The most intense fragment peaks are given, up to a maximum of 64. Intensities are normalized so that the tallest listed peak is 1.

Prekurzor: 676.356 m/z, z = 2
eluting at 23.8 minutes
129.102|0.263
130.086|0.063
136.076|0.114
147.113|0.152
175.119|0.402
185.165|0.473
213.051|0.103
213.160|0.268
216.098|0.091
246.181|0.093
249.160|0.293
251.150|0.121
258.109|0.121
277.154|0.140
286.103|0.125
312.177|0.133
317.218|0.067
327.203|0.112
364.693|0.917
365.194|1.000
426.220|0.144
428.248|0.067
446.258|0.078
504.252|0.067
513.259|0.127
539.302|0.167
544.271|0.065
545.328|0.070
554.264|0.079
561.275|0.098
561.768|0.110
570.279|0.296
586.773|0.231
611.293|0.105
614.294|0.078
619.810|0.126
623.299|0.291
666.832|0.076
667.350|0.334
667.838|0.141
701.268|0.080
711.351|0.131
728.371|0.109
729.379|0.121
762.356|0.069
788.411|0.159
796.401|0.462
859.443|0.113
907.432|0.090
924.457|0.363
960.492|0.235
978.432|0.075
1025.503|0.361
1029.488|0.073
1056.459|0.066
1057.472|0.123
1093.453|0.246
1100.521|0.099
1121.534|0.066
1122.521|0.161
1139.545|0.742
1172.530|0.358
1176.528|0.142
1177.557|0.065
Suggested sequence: IVNTQEQLNHR, probability 0.99
Monoisotopic mass: 1350.7004 Da | Explained intensity: 54% | Order not shown by the fragments: E6-Q7
Assigned peaks: 175.12 (y1), 185.17 (a2), 213.16 (b2), 216.10 (internal NT), 258.11 (internal QE), 312.18 (y2), 327.20 (b3), 365.19 (internal LNH), 426.22 (y3), 428.25 (b4), 504.25 (y8-H2O²⁺), 513.26 (y8²⁺), 539.30 (y4), 561.28 (y9-H2O²⁺), 561.77 (y9-NH3²⁺), 570.28 (y9²⁺), 611.29 (y10-NH3²⁺), 619.81 (y10²⁺), 667.35 (p-H2O²⁺), 667.84 (p-NH3²⁺), 796.40 (y6), 907.43 (y7-NH3), 924.46 (y7), 1025.50 (y8), 1121.53 (y9-H2O), 1122.52 (y9-NH3), 1139.55 (y9)

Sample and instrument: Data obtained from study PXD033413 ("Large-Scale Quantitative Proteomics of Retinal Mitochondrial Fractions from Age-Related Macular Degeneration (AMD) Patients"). Biological source: Homo sapiens. The sample: material: retinal pigment epithelium, organelle-enriched fraction; clinical group: early AMD (Minnesota Grading System stage 2). The protease used was trypsin. Recorded on Orbitrap Fusion Lumos.